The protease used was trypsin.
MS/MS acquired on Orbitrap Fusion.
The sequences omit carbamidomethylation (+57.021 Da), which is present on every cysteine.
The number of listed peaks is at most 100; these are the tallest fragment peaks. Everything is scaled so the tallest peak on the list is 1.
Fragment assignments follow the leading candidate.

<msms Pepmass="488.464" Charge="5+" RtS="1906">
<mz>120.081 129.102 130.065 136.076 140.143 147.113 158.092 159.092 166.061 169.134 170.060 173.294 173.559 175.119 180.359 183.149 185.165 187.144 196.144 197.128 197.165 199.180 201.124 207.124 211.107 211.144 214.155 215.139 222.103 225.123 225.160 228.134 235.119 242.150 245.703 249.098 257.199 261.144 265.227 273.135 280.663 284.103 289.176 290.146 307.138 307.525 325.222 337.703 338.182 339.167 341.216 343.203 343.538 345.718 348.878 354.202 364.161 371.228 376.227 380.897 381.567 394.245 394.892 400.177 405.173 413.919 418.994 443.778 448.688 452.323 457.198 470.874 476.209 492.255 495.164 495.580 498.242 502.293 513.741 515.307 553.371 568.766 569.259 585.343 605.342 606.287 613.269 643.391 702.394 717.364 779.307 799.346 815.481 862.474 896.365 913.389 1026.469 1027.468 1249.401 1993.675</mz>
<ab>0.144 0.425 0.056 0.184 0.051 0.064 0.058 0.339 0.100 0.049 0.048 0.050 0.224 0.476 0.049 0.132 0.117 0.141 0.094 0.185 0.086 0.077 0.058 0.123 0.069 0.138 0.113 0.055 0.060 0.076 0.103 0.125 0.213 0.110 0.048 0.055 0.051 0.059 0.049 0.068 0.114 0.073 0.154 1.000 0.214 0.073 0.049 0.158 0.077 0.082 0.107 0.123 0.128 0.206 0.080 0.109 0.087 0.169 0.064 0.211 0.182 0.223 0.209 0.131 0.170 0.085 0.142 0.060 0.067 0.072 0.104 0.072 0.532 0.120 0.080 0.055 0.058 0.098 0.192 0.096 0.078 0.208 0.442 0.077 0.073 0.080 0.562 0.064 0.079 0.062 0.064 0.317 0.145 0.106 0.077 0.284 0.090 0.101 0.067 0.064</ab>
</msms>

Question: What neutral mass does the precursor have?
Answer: The neutral mass is 2437.284 Da, from (m/z − 1.00728) × 5.

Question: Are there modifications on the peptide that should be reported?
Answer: No, none.

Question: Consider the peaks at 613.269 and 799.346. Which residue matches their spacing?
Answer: Here the gap is 186.077, a match for tryptophan (W) with its residue mass of 186.079.

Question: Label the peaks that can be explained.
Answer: {"y1-NH3": 158.09, "W immonium": 159.09, "y1": 175.12, "int. PL-CO": 183.15, "int. PH-CO": 207.12, "int. PL": 211.14, "int. QL-CO": 214.16, "b2-NH3": 225.16, "int. VQ": 228.13, "int. PH": 235.12, "int. QL": 242.15, "y2": 290.15, "y5++": 307.14, "int. LVQ": 341.22, "b3-NH3": 354.20, "int. EPH": 364.16, "b3": 371.23, "y6++": 400.18, "y3": 405.17, "y7-NH3++": 448.69, "int. KPLL": 452.32, "y7++": 457.20, "y4": 476.21, "int. PHEK": 492.26, "y8++": 513.74, "y9-H2O++": 568.77, "y9-NH3++": 569.26, "b5": 605.34, "y5": 613.27, "int. PHEKPL": 702.39, "y6": 799.35, "b7": 862.47, "y7-NH3": 896.37, "y7": 913.39, "y8": 1026.47, "y8 iso1": 1027.47}

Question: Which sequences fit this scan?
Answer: KLEPHEKPLLVQLNWHADDR (99%)

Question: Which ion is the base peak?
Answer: The ion observed at m/z 290.146 is y2. It represents the last 2 residues (DR), charge 1+.

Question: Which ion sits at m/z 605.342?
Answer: Peak at m/z 605.342, assigned b5: the first 5 residues (KLEPH), charge 1+.

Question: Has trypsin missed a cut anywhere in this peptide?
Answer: missed=1; after K1.

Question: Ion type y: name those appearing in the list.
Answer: y1, y2, y3, y4, y5, y6, y7 and y8.